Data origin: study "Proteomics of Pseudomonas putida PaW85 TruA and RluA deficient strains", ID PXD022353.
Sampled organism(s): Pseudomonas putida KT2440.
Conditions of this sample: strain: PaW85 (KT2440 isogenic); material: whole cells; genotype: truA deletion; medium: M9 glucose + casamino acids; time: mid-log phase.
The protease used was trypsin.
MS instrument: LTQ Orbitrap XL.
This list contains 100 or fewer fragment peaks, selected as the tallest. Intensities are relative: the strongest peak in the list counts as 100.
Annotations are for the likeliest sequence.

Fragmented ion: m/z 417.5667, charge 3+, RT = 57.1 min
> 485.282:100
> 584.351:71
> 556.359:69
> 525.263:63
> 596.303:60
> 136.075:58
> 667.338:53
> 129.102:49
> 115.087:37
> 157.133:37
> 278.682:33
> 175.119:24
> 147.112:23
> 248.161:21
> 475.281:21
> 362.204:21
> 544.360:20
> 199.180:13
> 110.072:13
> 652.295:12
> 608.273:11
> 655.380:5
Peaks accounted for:
ion	m/z
y1-H2O	129.10
imm. Y	136.08
y1	147.11
y2	248.16
y3	362.20
b5	485.28
y4	525.26
a6	556.36
b6	584.35
y5	596.30
b7	655.38
y6	667.34
Call: GRTIGVAAYNTK
Conf.: high, 99%
Chemical formula: C54H91N17O17; Monoisotopic mass: 1249.6779 Da; Intensity explained: 73%; Cleavages seen: 7 of 11; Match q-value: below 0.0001; Precursor neutral mass: 1249.678 Da; Residues the ladder does not order: G1-G5